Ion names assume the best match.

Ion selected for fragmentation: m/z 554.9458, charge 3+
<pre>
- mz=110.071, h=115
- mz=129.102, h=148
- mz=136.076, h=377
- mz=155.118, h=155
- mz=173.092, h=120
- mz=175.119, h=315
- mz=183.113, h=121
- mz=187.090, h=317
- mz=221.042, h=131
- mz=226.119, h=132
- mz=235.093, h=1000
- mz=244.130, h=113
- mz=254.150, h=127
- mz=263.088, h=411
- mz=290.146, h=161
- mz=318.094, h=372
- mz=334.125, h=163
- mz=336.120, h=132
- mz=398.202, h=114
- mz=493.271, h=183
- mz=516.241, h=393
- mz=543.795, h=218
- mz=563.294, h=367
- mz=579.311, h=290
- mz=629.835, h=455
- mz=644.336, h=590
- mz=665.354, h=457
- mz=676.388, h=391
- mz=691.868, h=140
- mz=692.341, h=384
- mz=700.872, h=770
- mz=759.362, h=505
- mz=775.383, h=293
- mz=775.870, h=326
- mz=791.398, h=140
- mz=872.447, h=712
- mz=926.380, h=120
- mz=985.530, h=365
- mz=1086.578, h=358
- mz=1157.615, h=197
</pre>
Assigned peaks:
175.119  y1
290.146  y2
516.241  y4
644.336  y5
759.362  y6
872.447  y7
985.530  y8
493.271  y8^2+
1086.578  y9
543.795  y9^2+
1157.615  y10
579.311  y10^2+
629.835  y11^2+
665.354  y12^2+
700.872  y13^2+
263.088  b2
334.125  b3
691.868  y13-H2O^2+
235.093  a2
173.092  int. AT
221.042  int. C(mmts)A
244.130  int. DK
Best candidate: LC(mmts)AATATILDKPEDR
Estimated confidence: very high, 99%
Monoisotopic mass: 1661.8117 Da; Precursor mass error: +2.3 ppm; Intensity explained: 66%; Bonds covered: 12 of 14; Neutral mass: 1661.816 Da; Residues the ladder does not order: L1-C2, P12-E13

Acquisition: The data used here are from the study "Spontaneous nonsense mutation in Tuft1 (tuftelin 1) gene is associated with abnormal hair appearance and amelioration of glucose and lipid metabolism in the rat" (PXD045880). The sample was taken from Rattus norvegicus. Conditions of this sample: strain: BXH6 recombinant inbred; material: liver; genotype: Tuft1 nonsense mutant. Cleaved with trypsin. MS instrument: Orbitrap Exploris 480 | fragmentation: HCD.